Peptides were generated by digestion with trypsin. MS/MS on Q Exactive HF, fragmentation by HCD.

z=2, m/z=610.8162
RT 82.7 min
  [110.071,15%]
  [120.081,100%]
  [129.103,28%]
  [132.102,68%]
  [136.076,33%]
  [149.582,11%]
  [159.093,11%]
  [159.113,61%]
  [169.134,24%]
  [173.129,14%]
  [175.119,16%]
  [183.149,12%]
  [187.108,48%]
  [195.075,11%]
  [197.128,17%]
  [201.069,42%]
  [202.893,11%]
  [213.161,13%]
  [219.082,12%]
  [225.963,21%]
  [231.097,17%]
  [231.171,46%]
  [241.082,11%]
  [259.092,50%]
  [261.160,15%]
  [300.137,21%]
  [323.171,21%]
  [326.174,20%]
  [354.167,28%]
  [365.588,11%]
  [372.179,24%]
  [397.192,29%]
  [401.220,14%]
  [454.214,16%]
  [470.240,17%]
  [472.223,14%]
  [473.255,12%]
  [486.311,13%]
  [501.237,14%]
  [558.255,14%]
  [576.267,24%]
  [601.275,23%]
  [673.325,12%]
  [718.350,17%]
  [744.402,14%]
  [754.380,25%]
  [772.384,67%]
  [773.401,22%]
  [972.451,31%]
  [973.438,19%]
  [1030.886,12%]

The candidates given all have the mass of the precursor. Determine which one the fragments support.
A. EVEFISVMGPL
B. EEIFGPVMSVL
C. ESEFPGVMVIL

Candidate B.

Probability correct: 0.99
Peak assignments: Imm-F (120.081), y1 (132.102), int. SV-CO (159.113), int. PV-CO (169.134), int. SV (187.108), int. PV (197.128), int. MS-H2O (201.069), y2-H2O (213.161), int. MS (219.082), a2 (231.097), y2 (231.171), b2-H2O (241.082), b2 (259.092), int. IF (261.160), b3-H2O (354.167), b3 (372.179), int. FGPV (401.220), b4-H2O (501.237), b5-H2O (558.255), b5 (576.267), b6 (673.325), b7-H2O (754.380), b7 (772.384), b9-H2O (972.451)